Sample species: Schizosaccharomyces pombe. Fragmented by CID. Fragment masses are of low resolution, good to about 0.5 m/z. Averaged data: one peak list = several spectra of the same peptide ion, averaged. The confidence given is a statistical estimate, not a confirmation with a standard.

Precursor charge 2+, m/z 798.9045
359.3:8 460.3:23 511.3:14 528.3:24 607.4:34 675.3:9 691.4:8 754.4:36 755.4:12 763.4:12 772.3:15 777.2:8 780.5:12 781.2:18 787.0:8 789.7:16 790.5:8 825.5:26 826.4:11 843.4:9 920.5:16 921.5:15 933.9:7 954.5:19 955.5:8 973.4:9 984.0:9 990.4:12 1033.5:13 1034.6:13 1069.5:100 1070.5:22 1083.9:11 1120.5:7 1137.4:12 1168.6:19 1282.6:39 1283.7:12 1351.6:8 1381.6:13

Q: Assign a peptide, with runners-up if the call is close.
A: TNVNVDEAFFTLAR (high)

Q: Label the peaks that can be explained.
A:
ion	m/z
y3	359.3
y4	460.3
y5	607.4
y6	754.4
y7	825.5
y8	954.5
y9	1069.5
y10	1168.6
y11	1282.6
y12	1381.6
y12(2+)	691.4
b5	528.3
b7	772.3
b8	843.4
b9	990.4
b10	1137.4
b12	1351.6
b5-17	511.3
b9-17	973.4
b10-17	1120.5
precursor-18(2+)	789.7
y6 iso1	755.4
y7 iso1	826.4
y8 iso1	955.5
y9 iso1	1070.5
y11 iso1	1283.7

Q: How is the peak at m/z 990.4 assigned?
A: Peak m/z 990.4 -> b9: the first 9 residues (TNVNVDEAF), charge 1+.

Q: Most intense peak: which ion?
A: m/z 1069.5 corresponds to y9, i.e. the last 9 residues (DEAFFTLAR), charge 1+.